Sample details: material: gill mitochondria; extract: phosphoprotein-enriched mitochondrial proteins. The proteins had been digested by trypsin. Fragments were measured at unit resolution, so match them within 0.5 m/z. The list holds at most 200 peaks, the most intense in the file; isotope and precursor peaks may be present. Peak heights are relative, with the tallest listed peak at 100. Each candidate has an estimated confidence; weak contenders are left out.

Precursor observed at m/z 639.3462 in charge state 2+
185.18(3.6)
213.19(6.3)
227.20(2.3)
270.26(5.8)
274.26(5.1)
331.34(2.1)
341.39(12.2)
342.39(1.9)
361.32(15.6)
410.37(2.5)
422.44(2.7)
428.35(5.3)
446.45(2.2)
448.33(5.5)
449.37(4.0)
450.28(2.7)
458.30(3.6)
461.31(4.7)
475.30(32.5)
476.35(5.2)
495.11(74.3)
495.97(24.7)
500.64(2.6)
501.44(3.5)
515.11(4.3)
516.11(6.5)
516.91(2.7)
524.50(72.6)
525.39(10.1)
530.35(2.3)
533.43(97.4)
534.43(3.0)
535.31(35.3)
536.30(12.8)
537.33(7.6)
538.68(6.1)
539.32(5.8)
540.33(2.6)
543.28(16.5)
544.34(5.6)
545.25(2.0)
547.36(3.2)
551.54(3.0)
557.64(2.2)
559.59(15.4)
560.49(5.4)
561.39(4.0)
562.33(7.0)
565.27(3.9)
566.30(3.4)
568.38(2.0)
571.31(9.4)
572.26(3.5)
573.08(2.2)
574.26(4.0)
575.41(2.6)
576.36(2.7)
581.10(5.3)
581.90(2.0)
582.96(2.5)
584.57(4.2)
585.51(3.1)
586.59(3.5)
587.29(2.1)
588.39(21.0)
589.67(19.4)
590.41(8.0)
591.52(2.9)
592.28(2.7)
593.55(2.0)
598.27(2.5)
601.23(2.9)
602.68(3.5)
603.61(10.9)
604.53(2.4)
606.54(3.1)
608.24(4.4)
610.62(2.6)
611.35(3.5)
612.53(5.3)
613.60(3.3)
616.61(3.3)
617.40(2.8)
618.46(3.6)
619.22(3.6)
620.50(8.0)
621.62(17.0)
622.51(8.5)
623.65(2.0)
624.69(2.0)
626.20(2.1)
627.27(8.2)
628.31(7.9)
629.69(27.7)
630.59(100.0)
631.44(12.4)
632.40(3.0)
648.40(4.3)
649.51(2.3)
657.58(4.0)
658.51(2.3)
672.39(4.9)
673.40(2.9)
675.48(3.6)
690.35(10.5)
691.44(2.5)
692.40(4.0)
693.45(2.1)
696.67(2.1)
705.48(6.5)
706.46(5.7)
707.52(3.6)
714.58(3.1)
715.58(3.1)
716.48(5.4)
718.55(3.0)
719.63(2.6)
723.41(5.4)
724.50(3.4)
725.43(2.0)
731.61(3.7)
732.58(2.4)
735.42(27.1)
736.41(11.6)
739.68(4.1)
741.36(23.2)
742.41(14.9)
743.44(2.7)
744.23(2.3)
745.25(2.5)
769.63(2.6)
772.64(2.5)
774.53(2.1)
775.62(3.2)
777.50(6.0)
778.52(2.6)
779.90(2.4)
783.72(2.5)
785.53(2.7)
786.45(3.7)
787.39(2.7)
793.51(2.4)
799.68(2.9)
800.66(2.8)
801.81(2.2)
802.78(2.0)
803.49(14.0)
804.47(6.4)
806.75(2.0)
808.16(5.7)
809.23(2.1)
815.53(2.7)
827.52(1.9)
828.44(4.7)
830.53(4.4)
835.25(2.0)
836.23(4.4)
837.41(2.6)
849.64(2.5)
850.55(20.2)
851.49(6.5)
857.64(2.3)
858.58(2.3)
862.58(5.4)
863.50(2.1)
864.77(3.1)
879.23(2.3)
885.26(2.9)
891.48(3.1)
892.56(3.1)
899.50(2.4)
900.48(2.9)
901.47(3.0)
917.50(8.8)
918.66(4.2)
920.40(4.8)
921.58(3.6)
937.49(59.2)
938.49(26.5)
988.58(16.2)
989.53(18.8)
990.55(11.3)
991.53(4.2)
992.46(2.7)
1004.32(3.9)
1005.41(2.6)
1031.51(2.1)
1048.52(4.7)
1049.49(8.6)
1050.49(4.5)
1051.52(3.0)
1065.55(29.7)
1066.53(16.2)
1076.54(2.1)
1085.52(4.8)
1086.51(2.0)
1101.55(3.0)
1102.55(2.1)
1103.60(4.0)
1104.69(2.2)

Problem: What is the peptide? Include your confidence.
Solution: VLQSDFLNSVR
Match probability: 0.99

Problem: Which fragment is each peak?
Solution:
630.59	p-H2O++
533.43	y9++
524.50	y9-H2O++
937.49	y8
475.30	y4
1065.55	y9
735.42	y6
938.49	y8 isotope
588.39	y5
850.55	y7
543.28	b5
1066.53	y9 isotope
361.32	y3
803.49	b7
341.39	b3
736.41	y6 isotope
690.35	b6
571.31	y5-NH3
917.50	b8
851.49	y7 isotope
804.47	b7 isotope
213.19	b2
544.34	b5 isotope
428.35	b4
476.35	y4 isotope
274.26	y2
672.39	b6-H2O
918.66	b8 isotope
1103.60	b10
786.45	b7-NH3
185.18	a2
572.26	y5-NH3 isotope
900.48	b8-NH3
691.44	b6 isotope
899.50	b8-H2O
1104.69	b10 isotope

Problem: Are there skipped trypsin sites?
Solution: Zero.

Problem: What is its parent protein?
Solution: Protein lin-7 homolog (CGI_10020984, K1PTW4), residues 41 to 51.

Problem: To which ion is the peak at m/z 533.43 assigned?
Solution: The ion y9++ gives the peak at m/z 533.43; it corresponds to the last 9 residues (QSDFLNSVR), charge 2+.